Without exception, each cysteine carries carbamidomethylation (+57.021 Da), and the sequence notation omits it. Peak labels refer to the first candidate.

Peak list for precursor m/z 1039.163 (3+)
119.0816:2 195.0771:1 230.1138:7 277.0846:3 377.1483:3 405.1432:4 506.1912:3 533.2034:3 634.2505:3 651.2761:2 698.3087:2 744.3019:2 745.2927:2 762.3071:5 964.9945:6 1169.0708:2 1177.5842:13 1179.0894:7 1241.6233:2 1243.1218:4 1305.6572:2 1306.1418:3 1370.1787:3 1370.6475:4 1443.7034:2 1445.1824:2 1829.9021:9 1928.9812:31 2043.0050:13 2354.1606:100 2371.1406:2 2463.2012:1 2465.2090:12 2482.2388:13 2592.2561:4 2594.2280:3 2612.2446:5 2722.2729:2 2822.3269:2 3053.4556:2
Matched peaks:
230.1138  b_2
277.0846  int M[+15.9949]E
377.1483  b_3
405.1432  int QM[+15.9949]E
506.1912  b_4
533.2034  int QM[+15.9949]EQ
634.2505  b_5
698.3087  b_6-64
744.3019  b_6-18
745.2927  b_6-17
762.3071  b_6
964.9945  y_16^2
1169.0708  y_20-17^2
1177.5842  y_20^2
1241.6233  y_21^2
1305.6572  y_22^2
1370.1787  y_23^2
1443.7034  y_24^2
1829.9021  y_15
1928.9812  y_16
2354.1606  y_20
2465.2090  y_21-17
2482.2388  y_21
2592.2561  y_22-18
2722.2729  y_23-17
Putative IDs:
1. TQM[+15.9949]EQQPNVDVRPQLAQCQMELTQAR (0.90)
Modifications: oxidation on M3
Matched intensity: 82%
Bonds covered: 7 of 25
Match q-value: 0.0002
Residues the ladder does not order: T1-Q2, P7-D10, R12-R26

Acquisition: Sample from Drosophila melanogaster. Sample details: strain: w1118; material: sperm from seminal vesicles; time: 7 days old; medium: cornmeal medium. Proteins were proteolysed with trypsin. The mass spectrometer used for acquisition was Q Exactive.